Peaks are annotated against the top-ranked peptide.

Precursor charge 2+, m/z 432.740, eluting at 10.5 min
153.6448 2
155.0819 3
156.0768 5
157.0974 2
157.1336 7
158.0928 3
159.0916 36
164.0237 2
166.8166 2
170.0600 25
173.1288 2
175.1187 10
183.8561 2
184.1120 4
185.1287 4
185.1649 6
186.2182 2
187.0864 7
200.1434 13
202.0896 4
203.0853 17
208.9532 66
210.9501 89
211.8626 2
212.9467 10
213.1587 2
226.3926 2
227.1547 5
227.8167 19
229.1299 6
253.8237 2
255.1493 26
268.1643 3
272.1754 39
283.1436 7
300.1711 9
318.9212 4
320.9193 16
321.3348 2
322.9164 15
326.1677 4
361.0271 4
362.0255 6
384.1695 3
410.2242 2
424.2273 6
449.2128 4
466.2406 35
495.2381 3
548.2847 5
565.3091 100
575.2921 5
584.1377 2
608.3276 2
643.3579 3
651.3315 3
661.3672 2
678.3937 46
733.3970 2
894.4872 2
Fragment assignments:
| m/z | ion |
|---|---|
| 565.3091 | y5 |
| 678.3937 | y6 |
| 272.1754 | a2 |
| 159.0916 | immonium W |
| 466.2406 | y4 |
| 175.1187 | y1 |
| 300.1711 | b2 |
| 229.1299 | y2-NH3 |
| 185.1649 | int(LV-CO) |
| 424.2273 | precursor-NH3²⁺ |
| 548.2847 | y5-NH3 |
| 449.2128 | y4-NH3 |
| 158.0928 | y1-NH3 |
| 661.3672 | y6-NH3 |
| 157.0974 | int(VG) |
| 213.1587 | int(LV) |
Candidate: WLVGYAR
Assignment confidence: very strong, 98%
Close rivals: none
Calculated mass: 863.4654 Da; Explained intensity: 43%; Bonds covered: 4 of 6; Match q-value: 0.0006; Observed mass: 863.465 Da; Residues the ladder does not order: G4-A6

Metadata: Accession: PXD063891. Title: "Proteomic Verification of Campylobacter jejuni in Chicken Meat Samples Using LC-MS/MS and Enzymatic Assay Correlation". The digestion used trypsin. Tandem mass spectra were obtained on Orbitrap Exploris 240.